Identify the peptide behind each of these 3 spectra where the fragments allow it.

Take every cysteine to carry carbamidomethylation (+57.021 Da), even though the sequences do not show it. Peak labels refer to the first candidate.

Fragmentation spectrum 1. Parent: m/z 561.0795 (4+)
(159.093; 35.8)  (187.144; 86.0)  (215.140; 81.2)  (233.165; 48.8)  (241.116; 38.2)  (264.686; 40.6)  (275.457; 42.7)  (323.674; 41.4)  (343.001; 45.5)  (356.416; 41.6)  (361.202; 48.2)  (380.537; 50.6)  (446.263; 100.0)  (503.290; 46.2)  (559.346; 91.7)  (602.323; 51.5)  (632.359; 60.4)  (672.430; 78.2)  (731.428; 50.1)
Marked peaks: {"446.263": "y4", "559.346": "y5 +L", "672.430": "y6 +L", "215.140": "b2 +IT", "187.144": "a2"}
Sequence: ITPYKPAILENLSQLLGLEK as its M+1 isotope
Posterior probability: 0.60

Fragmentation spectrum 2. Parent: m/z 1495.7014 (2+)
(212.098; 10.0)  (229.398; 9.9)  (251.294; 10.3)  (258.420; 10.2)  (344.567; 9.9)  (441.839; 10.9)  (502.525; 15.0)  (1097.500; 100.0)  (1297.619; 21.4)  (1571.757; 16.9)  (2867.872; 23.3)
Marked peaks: {"1097.500": "y9", "1297.619": "y11 +TV"}
Sequence: EDAESYLGESVTEAVITVPAYFNDSQR
Posterior probability: 0.60

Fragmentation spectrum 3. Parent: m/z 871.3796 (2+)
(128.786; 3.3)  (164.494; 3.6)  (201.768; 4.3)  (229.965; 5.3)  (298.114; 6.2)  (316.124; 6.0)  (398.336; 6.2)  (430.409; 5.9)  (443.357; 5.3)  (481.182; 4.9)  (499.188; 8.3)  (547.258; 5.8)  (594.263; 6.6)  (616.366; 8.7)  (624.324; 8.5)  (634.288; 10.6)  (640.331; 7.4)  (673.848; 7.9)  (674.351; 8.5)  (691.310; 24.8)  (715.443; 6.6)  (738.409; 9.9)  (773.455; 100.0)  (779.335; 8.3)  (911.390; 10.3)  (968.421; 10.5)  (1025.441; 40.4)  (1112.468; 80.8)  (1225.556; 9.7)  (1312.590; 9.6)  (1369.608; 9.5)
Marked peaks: {"547.258": "y7", "634.288": "y8 +S", "691.310": "y9 +G", "911.390": "y11 +GY", "968.421": "y12 +G", "1025.441": "y13 +G", "1112.468": "y14 +S", "1225.556": "y15 +I", "1312.590": "y16 +S", "1369.608": "y17 +G", "316.124": "b5", "298.114": "b5-18", "499.188": "b8-18"}
Sequence: GGSGGGGSISGGGYGSGGGSGGR
Posterior probability: 0.99
Modified residues: none
Monoisotopic mass: 1740.7412 Da
Precursor error: +2.0 ppm
Matched intensity: 52%
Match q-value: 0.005

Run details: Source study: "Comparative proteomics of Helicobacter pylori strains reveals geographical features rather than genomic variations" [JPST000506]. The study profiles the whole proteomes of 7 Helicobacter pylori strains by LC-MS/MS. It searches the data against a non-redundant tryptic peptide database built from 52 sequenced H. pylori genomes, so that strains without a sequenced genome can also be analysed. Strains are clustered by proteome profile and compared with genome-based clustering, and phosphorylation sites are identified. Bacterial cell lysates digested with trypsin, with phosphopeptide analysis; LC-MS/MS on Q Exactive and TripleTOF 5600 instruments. Proteolysis: trypsin.